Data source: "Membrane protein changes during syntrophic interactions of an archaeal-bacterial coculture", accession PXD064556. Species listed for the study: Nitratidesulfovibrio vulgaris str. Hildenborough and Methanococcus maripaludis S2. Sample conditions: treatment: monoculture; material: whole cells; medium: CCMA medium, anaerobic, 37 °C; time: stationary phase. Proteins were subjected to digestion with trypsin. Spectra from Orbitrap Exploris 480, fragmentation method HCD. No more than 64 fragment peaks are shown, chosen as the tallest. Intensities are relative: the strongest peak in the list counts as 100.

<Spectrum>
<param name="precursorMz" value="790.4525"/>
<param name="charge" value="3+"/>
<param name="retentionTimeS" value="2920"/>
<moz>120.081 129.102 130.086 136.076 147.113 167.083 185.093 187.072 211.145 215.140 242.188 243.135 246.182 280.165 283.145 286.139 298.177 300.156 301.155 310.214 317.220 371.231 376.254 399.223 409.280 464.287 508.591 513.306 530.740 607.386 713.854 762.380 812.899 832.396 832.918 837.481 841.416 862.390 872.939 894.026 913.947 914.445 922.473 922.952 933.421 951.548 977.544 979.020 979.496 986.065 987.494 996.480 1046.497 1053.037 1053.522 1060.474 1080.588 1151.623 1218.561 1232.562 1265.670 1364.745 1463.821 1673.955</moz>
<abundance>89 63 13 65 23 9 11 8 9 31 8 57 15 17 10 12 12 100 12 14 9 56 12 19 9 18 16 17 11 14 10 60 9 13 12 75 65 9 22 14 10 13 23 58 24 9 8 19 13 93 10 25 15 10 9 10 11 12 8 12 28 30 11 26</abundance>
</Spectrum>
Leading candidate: IEGVPSLPLVVNAEFESLVKTK - very high
Theoretical neutral mass: 2368.3254 Da | Precursor error: +4.3 ppm | Cleavages seen: 13 of 21 | Residues the ladder does not order: I1-E2, P5-S6, P8-L9, F15-V19, K20-T21
What each peak is: 147.11 -> y1 | 376.25 -> y3 | 951.55 -> y8 | 1080.59 -> y9 | 1151.62 -> y10 | 1265.67 -> y11 | 1364.75 -> y12 | 1463.82 -> y13 | 1673.96 -> y15 | 837.48 -> y15^2+ | 894.03 -> y16^2+ | 986.07 -> y18^2+ | 243.14 -> b2 | 300.16 -> b3 | 399.22 -> b4 | 129.10 -> y1-H2O | 130.09 -> y1-NH3 | 977.54 -> y18-NH3^2+ | 215.14 -> a2 | 167.08 -> internal PS-H2O | 185.09 -> internal PS | 187.07 -> internal EG | 211.15 -> internal LP | 280.17 -> internal PSL-H2O | 286.14 -> internal EGV | 298.18 -> internal PSL | 310.21 -> internal PLV | 409.28 -> internal PLVV | 607.39 -> internal PSLPLV | 120.08 -> immonium F
Apparently also in the isolation window: LKEMNMDALADVLGKDVLFYGTPSFRNDDLDFAVK [z=5] - 242.19 -> b2 | 246.18 -> y2 | 317.22 -> y3 | 371.23 -> b3 | 464.29 -> y4 | 933.42 -> b8 | 1046.50 -> b9 | 1232.56 -> b11